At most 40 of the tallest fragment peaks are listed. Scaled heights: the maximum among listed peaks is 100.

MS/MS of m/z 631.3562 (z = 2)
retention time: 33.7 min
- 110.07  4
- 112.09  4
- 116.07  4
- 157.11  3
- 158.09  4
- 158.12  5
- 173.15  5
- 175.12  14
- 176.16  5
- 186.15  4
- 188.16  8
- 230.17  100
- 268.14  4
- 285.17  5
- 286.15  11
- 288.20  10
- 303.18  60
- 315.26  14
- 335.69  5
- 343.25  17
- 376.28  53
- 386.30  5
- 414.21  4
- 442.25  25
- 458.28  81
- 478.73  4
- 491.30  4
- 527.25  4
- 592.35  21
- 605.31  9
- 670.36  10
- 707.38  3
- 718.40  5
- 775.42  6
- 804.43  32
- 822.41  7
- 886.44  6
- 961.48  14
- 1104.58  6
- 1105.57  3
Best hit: [TMT6plex]-LDPDTDK[TMT6plex] [99%]
Chemical formula: C49[13C]8H94N10[15N]2O19
Monoisotopic mass: 1260.6967 Da
Precursor mass error: +0.9 ppm
Backbone bonds with an ion: 6 of 6
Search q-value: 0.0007
From protein: Titin (Ttn, A2ASS6)
Protein positions: 15711-15717
Taxon: Mus musculus
Observed mass: 1260.698 Da
Order not shown by the fragments: none
Fragment matches: 230.17 (cleaved tag), 458.28 (b2), 376.28 (y1), 804.43 (y5), 592.35 (y3), 343.25 (b1), 315.26 (a1), 670.36 (b4), 886.44 (b6), 491.30 (y2), 707.38 (y4)
Probable second peptide in the scan: [TMT6plex]-PDYLGADQR, 2+, precursor 632.33. Ions: 175.12 (y1), 303.18 (y2), 442.25 (b2), 605.31 (b3), 718.40 (b4), 775.42 (b5), 822.41 (y7), 961.48 (b7)

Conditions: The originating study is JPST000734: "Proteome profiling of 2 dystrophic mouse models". Organism of origin: Mus musculus. Conditions of this sample: strain: C57BL/6 background; material: tibialis anterior muscle; health: mixed: healthy and Duchenne muscular dystrophy models; time: 16 weeks of age; multiplexed genotypes: wild type, mdx, mdx52 (3 mice each); fraction: IEF fraction 17. The digestion used trypsin. Acquisition details: instrument Q Exactive, fragmentation HCD.